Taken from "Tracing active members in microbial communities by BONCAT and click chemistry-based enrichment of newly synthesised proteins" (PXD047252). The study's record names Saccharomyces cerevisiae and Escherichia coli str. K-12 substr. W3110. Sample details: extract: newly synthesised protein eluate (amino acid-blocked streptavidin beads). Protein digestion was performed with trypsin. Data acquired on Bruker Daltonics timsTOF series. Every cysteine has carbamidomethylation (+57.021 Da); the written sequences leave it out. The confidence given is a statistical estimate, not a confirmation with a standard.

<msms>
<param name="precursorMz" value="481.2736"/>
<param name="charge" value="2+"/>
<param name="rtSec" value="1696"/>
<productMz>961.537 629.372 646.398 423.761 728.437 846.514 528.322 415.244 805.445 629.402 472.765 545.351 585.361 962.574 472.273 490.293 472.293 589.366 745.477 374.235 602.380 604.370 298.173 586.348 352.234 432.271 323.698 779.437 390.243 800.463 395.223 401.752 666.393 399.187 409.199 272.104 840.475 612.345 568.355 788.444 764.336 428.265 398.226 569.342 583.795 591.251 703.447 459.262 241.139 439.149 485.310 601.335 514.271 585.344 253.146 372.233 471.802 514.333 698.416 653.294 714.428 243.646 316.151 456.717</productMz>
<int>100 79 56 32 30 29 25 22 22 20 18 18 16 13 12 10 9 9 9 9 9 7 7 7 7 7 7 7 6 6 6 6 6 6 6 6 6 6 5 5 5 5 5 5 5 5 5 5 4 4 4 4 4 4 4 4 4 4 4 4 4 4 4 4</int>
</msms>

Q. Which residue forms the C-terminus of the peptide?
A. The residue is arginine (R).

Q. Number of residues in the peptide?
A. Residues: 8.

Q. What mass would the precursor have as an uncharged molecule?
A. Mass (neutral) 960.533 Da, computed as (m/z − 1.00728) × 2.

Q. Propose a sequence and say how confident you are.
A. DTVTLTRR, probability 99%

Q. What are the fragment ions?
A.
- 316.151: b3
- 323.698: y5(2+)
- 399.187: b4-H2O
- 415.244: y3-NH3
- 423.761: y7(2+)
- 432.271: y3
- 472.273: p-H2O(2+)
- 472.765: p-NH3(2+)
- 528.322: y4-NH3
- 545.351: y4
- 629.372: y5-NH3
- 646.398: y5
- 728.437: y6-NH3
- 745.477: y6
- 846.514: y7
- 961.537: p

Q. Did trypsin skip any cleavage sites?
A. 1 missed, following R7.

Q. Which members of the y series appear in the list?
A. y3, y4, y5, y6 and y7.

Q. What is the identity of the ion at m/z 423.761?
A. The signal at m/z 423.761 is annotated y7(2+): the last 7 residues (TVTLTRR), charge 2+.

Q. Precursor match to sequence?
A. The expected m/z is 481.2749, making the error -2.7 ppm.